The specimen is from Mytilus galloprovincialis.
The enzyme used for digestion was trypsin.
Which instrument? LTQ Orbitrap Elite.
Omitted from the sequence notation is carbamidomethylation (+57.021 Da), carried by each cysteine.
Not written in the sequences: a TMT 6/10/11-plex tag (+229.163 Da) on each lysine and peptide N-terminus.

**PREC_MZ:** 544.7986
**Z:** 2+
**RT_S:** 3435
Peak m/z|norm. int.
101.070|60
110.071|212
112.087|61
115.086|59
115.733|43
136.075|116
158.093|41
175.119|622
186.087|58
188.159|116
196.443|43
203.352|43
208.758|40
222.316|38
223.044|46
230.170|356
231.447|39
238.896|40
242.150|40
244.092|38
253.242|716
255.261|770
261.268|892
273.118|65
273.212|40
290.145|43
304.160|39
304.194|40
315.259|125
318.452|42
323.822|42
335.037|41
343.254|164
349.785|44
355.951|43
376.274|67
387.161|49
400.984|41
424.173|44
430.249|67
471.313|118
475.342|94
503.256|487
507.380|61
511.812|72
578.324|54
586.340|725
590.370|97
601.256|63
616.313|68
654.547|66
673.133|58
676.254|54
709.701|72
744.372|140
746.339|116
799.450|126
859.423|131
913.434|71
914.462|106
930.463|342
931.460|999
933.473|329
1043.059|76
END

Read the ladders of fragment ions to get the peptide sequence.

Precursor neutral mass is 1087.583 Da (m/z 544.7986, charge state 2+).

In the y series, reading runs from the C-terminus and begins at water plus a proton (19.018):
y1 175.119: +156.101 = R
y2 290.145: +115.026 = D
y4 503.256: +213.111 = a gap that fits G + R, or N + V (order open)
y6 746.339: +243.083 = a gap that fits D + Q, or E + N, or G + W (order open)
Remaining mass between the last y ion and MH+: 342.25 = L/I with the terminal +229.16

Start at 1.007 (a proton) and follow the b series from the N-terminus:
b1 343.254: +342.247 = L/I with the terminal +229.16
b2 471.313: +128.059 = Q
b3 586.340: +115.027 = D
b5 799.450: +213.110 = a gap that fits G + R, or N + V (order open)
Delta (MH+ - H2O - last b): 271.13 = a gap that fits D + R (order open)

Sequence with mass gaps: LQD[213.110 Da]DR. Any L could be I.

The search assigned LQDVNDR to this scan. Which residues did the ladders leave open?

The gap of 213.110 is VN, calculated 213.111.
Calculated mass 1087.582 Da; observed 1087.583 Da.

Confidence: 0.90
Ions assigned:
Imm-Q 101.070
Imm-R-NH3 112.087
y1-NH3 158.093
y1 175.119
tag ion 230.170
y2-NH3 273.118
y2 290.145
a1 315.259
b1 343.254
y3-NH3 387.161
b2 471.313
y4 503.256
b3 586.340
y5-NH3 601.256
y6 746.339
b5 799.450